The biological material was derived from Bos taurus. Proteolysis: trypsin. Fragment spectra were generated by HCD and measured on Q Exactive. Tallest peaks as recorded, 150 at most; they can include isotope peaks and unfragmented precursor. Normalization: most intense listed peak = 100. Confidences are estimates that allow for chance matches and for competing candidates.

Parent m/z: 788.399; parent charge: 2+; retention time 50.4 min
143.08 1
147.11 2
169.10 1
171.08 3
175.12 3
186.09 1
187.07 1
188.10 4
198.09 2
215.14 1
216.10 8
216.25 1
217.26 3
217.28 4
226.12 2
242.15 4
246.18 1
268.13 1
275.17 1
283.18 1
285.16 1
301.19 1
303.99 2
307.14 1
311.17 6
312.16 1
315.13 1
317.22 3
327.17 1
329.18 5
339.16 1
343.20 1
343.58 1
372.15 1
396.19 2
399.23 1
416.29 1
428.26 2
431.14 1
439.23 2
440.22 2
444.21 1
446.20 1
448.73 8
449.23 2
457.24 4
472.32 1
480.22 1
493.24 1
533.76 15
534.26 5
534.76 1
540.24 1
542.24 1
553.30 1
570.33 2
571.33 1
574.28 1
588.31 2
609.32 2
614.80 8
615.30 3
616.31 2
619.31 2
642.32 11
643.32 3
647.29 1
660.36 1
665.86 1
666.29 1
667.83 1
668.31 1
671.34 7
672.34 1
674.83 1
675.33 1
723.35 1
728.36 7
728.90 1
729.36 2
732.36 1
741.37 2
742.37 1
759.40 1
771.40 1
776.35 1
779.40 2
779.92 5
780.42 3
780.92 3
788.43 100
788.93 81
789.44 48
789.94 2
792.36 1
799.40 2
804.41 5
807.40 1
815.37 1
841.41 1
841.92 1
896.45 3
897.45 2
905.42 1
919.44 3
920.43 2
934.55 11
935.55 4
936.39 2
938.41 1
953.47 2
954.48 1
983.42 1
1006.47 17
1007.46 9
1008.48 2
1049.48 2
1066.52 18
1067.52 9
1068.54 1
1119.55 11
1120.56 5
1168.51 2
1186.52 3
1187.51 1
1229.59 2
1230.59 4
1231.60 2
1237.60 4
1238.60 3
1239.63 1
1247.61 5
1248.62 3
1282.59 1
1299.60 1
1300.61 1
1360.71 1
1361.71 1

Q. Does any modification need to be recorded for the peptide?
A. Modifications to report: none.

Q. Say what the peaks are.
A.
  147.11 y1
  188.10 a2
  198.09 b2-H2O
  216.10 b2
  246.18 y2
  301.19 a3
  311.17 b3-H2O
  312.16 b3-NH3
  317.22 y3
  329.18 b3
  343.20 internal TLQ
  416.29 y4
  439.23 b4-H2O
  440.22 b4-NH3
  444.21 internal QISD
  457.24 b4
  553.30 b5-NH3
  570.33 b5
  660.36 y6
  779.40 precursor-H2O²⁺
  804.41 y8
  919.44 y9
  920.43 y9+i
  1006.47 y10
  1119.55 y11
  1120.56 y11+i
  1229.59 y12-H2O
  1230.59 y12-NH3
  1231.60 y12-NH3+i
  1247.61 y12
  1248.62 y12+i
  1360.71 y13
  1361.71 y13+i

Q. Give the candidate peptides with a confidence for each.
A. NTLQISDGSEDVAVK, almost certain, 99%